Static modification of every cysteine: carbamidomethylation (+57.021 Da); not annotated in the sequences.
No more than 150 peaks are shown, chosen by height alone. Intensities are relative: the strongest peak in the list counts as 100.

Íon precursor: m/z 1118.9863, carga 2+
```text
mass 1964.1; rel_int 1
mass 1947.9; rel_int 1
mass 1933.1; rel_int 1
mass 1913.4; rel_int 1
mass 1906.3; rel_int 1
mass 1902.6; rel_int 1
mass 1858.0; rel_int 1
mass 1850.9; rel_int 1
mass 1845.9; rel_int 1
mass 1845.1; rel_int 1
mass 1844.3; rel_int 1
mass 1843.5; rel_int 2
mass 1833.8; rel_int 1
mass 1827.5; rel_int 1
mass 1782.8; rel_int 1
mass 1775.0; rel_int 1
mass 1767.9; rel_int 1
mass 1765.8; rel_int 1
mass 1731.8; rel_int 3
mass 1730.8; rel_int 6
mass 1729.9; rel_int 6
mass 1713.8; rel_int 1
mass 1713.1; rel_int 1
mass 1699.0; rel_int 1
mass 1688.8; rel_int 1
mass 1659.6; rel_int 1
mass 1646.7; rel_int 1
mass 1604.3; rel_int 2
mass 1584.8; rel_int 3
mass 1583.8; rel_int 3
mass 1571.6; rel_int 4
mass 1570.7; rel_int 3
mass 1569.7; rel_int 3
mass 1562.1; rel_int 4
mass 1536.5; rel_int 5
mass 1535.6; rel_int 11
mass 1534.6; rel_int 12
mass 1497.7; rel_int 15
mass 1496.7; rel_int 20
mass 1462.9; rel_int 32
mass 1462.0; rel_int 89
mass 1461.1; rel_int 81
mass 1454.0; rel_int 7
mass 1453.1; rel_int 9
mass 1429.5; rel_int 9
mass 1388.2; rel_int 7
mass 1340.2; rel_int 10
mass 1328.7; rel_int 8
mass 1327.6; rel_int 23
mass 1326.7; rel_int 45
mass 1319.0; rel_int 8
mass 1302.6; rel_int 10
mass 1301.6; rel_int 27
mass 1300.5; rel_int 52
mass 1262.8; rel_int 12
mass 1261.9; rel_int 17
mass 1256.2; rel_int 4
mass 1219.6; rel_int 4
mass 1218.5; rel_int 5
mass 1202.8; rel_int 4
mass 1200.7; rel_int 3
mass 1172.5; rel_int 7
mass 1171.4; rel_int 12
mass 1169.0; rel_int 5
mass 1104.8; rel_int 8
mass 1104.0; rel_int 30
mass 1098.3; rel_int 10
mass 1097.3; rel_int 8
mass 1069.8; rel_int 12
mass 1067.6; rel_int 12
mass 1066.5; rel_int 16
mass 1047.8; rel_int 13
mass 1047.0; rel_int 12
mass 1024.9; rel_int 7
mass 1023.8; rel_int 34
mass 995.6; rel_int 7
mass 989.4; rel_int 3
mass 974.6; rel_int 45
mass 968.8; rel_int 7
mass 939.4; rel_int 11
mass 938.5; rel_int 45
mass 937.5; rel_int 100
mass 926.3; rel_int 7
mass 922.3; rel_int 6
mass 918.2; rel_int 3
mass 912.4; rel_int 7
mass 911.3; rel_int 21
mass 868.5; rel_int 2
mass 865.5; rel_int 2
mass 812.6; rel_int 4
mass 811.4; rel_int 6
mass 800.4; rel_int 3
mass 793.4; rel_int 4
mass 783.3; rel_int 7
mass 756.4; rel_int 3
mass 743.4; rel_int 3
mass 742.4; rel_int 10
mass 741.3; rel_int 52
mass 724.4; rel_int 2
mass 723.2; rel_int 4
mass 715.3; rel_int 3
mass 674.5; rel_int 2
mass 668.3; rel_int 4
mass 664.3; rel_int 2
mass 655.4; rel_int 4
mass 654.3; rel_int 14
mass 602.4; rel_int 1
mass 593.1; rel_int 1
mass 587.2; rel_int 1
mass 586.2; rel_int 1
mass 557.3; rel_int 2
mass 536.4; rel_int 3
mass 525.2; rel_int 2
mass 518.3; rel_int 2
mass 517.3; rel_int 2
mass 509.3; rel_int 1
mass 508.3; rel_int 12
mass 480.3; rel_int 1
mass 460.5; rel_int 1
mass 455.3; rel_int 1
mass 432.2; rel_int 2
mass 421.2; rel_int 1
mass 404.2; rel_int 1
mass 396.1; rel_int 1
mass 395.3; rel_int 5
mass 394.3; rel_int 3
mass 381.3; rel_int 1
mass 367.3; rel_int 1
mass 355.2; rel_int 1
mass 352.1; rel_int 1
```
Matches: {"(carb)-GFFICDQPYEPVSPYSCK": 0.90}
Mods: carbamylation on the N-terminus; Molecular formula: C101H141N23O31S2; Calculated mass: 2235.9605 Da; Precursor error: -1.1 ppm; Cleavages seen: 12 of 17; Protein: Bifunctional glutamate/proline--tRNA ligase (EPRS1, P07814); Residues: 676-693; Residues the ladder does not order: G1-F2, P8-Y9, P11-V12, S16-K18
Annotation:
y3: 394.3
b3: 395.3
b3 isotope: 396.1
b4: 508.3
b4 isotope: 509.3
y4: 557.3
y5: 654.3
y5 isotope: 655.4
b5: 668.3
y6: 741.3
y6 isotope: 742.4
b6: 783.3
b7: 911.3
b7 isotope: 912.4
y8: 937.5
y8 isotope: 938.5
y16^2: 995.6
y9: 1066.5
y9 isotope: 1067.6
b9: 1171.4
b9 isotope: 1172.5
b10: 1300.5
b10 isotope: 1301.6
y11: 1326.7
y11 isotope: 1327.6
b12: 1496.7
b12 isotope: 1497.7
y13: 1569.7
y13 isotope: 1570.7

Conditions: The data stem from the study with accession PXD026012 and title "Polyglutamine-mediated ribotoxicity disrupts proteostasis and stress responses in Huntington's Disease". The study covers Homo sapiens and Mus musculus. Conditions of this sample: method: CID, ion trap MS/MS peak list (MaxQuant). The digest was prepared with trypsin. The fragment scans are low resolution (about ±0.5 m/z).